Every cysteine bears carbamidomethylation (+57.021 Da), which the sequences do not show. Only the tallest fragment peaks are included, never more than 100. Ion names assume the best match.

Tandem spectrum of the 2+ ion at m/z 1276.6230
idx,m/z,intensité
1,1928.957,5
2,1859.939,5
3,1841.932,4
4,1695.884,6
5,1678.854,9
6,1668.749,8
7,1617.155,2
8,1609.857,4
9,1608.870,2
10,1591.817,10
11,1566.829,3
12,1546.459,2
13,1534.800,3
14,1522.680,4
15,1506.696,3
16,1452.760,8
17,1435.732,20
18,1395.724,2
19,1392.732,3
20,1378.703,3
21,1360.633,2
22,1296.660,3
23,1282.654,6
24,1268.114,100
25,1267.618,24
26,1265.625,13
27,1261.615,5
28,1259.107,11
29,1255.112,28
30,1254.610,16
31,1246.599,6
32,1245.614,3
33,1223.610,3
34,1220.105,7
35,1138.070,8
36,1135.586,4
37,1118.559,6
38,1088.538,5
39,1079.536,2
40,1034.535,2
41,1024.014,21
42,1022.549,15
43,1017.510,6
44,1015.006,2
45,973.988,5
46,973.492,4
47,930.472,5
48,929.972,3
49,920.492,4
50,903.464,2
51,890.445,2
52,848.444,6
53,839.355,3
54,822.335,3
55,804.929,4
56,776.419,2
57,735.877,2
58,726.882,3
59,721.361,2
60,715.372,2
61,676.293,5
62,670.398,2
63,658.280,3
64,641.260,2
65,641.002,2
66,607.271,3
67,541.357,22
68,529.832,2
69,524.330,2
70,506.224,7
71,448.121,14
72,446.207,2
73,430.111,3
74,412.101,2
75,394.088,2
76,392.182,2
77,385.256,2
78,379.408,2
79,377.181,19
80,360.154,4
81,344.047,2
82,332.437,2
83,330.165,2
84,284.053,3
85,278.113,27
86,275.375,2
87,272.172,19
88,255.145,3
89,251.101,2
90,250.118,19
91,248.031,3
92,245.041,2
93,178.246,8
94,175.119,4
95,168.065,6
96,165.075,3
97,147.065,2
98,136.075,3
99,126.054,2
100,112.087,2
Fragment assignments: 112.087 is R-NH3 immonium, 136.075 is Y immonium, 175.119 is y1, 250.118 is a2, 251.101 is internal SY, 255.145 is y2-NH3, 272.172 is y2, 278.113 is b2, 330.165 is internal VET, 360.154 is b3-NH3, 377.181 is b3, 392.182 is internal YVE, 506.224 is b4, 524.330 is y4-NH3, 541.357 is y4, 607.271 is b5, 670.398 is y5, 676.293 is b6-H2O, 726.882 is y12^2, 776.419 is y13^2, 804.929 is y14^2, 839.355 is b7-H2O, 848.444 is y15^2, 903.464 is y7-NH3, 920.492 is y7, 929.972 is y16^2, 930.472 is y16^2 isotope, 973.492 is y17^2, 973.988 is y17^2 isotope, 1015.006 is y18-H2O^2, 1017.510 is y8-NH3, 1024.014 is y18^2, 1034.535 is y8, 1079.536 is y19-H2O^2, 1088.538 is y19^2, 1118.559 is y9-NH3, 1135.586 is y9, 1138.070 is y20^2, 1265.625 is y10-NH3, 1267.618 is parent-H2O^2, 1268.114 is parent-NH3^2, 1282.654 is y10, 1378.703 is y11-NH3, 1395.724 is y11, 1435.732 is y12-NH3, 1452.760 is y12, 1534.800 is y13-NH3, 1591.817 is y14-NH3, 1678.854 is y15-NH3, 1695.884 is y15, 1841.932 is y16-NH3, 1928.957 is y17-NH3
Likeliest peptide: NYVETSYSGVGIFTNSYELRPR
How sure: very strong
Other contenders: none found
PTMs: none
Molecular formula: C114H170N30O37
Calculated monoisotopic mass: 2551.2343 Da
Explained intensity: 68%
Backbone bonds with an ion: 18 of 21
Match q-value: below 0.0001
Observed mass: 2551.231 Da

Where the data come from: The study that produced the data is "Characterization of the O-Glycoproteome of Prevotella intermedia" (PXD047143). Organism(s): Prevotella intermedia ATCC 25611 = DSM 20706. Experimental condition: strain: ATCC 25611. Enzyme: trypsin. Mass spectrometer: Orbitrap Fusion Lumos.